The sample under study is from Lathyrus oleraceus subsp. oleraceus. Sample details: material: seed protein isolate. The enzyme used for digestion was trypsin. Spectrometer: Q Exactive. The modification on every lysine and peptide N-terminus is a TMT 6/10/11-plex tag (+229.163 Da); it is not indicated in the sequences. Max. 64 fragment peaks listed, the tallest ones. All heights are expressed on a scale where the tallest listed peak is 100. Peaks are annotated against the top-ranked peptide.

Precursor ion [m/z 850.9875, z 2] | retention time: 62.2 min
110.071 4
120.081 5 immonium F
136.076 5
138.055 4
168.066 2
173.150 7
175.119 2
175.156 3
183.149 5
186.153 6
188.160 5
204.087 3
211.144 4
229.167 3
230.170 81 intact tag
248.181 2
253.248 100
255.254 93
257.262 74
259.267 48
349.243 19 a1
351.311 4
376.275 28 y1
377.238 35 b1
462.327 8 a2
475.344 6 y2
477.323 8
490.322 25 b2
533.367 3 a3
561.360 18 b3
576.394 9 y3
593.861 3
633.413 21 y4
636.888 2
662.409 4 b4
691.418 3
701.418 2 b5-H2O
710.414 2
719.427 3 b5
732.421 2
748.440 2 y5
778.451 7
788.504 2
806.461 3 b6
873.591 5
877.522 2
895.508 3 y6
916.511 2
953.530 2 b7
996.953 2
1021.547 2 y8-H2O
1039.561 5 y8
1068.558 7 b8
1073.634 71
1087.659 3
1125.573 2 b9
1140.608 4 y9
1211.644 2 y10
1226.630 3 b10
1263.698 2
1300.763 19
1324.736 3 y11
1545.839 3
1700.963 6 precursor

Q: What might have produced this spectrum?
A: FLATGSFDGTVK, confident, 99%